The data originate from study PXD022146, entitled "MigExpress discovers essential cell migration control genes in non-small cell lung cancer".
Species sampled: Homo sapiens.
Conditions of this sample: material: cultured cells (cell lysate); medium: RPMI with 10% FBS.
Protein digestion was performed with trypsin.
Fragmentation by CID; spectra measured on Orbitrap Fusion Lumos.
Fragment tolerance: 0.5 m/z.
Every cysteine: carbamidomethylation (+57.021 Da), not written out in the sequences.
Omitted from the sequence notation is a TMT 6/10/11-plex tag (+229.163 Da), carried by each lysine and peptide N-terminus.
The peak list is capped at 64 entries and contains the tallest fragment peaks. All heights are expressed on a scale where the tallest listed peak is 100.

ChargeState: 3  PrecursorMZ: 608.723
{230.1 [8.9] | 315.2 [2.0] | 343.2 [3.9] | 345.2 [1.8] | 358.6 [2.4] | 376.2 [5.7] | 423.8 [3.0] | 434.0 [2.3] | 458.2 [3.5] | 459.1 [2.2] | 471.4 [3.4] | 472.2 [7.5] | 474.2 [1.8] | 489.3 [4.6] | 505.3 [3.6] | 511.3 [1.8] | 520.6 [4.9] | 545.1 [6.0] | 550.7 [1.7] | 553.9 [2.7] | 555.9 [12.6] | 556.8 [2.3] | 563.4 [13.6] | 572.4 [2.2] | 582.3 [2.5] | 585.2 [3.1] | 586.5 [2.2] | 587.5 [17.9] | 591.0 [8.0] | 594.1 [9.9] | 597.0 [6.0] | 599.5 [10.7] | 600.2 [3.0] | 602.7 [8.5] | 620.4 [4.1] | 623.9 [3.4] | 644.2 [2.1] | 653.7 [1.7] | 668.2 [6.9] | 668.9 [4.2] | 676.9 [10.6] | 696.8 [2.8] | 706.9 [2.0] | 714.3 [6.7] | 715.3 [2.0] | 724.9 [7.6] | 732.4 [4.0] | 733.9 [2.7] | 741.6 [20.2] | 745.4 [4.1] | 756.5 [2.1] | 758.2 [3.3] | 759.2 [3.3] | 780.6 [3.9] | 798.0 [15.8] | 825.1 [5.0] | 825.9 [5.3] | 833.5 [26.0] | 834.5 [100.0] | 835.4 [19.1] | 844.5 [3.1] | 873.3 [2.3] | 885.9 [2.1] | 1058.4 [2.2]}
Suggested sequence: IELETYKLK 99%
PTMs: only the fixed ones
Elemental formula: C77[13C]12H149N14[15N]3O22
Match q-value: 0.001
Protein match: Coiled-coil domain-containing protein 6 (CCDC6, Q16204)
Neutral mass: 1823.147 Da
Interpreted peaks:
| m/z | ion |
|---|---|
| 343.2 | b1+ |
| 376.2 | y1+ |
| 472.2 | b2+ |
| 489.3 | y2+ |
| 505.3 | y4++ |
| 555.9 | y5++ |
| 585.2 | b3+ |
| 602.7 | p-H2O+++ |
| 620.4 | y6++ |
| 676.9 | y7++ |
| 714.3 | b4+ |
| 715.3 | b4+ iso1 |
| 724.9 | b8++ |
| 741.6 | y8++ |